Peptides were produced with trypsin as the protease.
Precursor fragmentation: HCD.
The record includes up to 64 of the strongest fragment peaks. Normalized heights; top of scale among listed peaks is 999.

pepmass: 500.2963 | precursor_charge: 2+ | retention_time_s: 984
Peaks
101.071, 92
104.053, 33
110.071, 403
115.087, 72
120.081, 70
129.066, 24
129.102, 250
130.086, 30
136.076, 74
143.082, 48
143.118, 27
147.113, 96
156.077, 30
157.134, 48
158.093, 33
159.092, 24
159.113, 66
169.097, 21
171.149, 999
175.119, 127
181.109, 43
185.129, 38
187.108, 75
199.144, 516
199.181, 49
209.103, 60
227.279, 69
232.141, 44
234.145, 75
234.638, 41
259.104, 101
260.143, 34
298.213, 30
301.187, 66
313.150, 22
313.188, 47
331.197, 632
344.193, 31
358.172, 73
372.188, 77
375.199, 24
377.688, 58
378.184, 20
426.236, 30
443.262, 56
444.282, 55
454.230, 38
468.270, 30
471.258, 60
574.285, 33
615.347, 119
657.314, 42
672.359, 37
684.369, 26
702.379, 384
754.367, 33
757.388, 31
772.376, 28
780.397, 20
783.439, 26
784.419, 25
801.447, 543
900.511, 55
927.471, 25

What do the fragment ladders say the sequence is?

The 2+ precursor ion, m/z 500.2963, has neutral mass 998.578 Da.

The y ions, taken from the C-terminus, build up from water plus a proton (19.018):
y1 147.113: +128.095 = K
y2 234.145: +87.032 = S
y3 331.197: +97.052 = P
y4 444.282: +113.085 = L/I
y6 615.347: +171.065 = possibly G + N (order not shown)
y7 702.379: +87.032 = S
y8 801.447: +99.068 = V
y9 900.511: +99.064 = V
Final y -> MH+: 99.07 = V

The b ions, taken from the N-terminus, build up from a proton (1.007):
b2 199.144: +198.137 = tentatively V + V
b3 298.213: +99.069 = V

Putting the steps together: VVVS[171.065 Da]LPSK. This is not a full sequence. L = Leu or Ile.

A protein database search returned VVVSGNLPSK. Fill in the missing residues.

Gap 171.065 -> GN (171.064)
Peptide mass: 998.576 Da (calculated).

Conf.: firm, 99%
Labelled peaks: a2 at 171.149; y3 at 331.197; y8 at 801.447; b2 at 199.144; y7 at 702.379; y1-H2O at 129.102; y6 at 615.347; internal-SGN at 259.104; y1 at 147.113; internal-SGNL at 372.188; internal-VS at 187.108; y2 at 234.145; internal-VSGN at 358.172; internal-VS-CO at 159.113; y9 at 900.511; y4 at 444.282; y3-H2O at 313.188; y1-NH3 at 130.086; b3 at 298.213; y7-H2O at 684.369; y8-H2O at 783.439; y8-NH3 at 784.419; internal-VS-H2O at 169.097